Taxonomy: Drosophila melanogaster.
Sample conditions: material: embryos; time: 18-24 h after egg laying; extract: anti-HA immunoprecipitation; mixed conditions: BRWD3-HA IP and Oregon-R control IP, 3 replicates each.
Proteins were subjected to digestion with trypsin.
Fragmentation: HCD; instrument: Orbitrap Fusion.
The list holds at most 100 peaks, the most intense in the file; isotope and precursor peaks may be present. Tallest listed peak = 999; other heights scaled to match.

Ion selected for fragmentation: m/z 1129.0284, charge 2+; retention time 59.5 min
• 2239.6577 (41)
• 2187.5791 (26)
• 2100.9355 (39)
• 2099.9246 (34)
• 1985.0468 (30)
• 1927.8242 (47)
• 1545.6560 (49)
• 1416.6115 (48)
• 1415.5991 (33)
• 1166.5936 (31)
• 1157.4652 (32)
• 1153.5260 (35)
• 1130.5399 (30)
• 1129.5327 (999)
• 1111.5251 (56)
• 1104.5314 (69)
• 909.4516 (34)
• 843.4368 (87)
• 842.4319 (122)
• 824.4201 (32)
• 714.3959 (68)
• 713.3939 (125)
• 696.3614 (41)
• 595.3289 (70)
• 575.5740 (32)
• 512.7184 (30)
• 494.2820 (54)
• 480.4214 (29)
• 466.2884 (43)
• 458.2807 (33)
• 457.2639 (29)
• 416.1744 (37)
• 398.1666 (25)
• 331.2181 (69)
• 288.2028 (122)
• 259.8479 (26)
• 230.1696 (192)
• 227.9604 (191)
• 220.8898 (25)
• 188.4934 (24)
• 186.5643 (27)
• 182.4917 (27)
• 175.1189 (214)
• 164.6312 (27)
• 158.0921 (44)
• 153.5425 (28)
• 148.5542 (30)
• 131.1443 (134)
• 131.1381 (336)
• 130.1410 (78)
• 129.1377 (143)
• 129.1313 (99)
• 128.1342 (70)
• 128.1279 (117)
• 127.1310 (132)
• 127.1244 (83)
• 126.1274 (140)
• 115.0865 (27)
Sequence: (+229.16)-TYTANEEDFDEPQALER (confidence 0.99)
Elemental formula: C94[13C]4H146N23[15N]O37
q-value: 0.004
Protein match: RE59605p (TwdlN, Q8IGM9)
Observed mass: 2256.042 Da
Termini: one end was not made by the enzyme
Ion assignments:
reporter: 126.13
reporter: 127.12
reporter: 127.13
reporter: 128.13
reporter: 128.13
reporter: 129.13
reporter: 129.14
reporter: 130.14
reporter: 131.14
reporter: 131.14
y1-NH3: 158.09
y1: 175.12
intact tag: 230.17
b1: 331.22
TANE internal: 416.17
a2: 466.29
b2: 494.28
b3: 595.33
y6-NH3: 696.36
y6: 713.39
y6 13C: 714.40
y7-H2O: 824.42
y7: 842.43
y7 13C: 843.44
b6: 909.45
y9: 1104.53
b8: 1153.53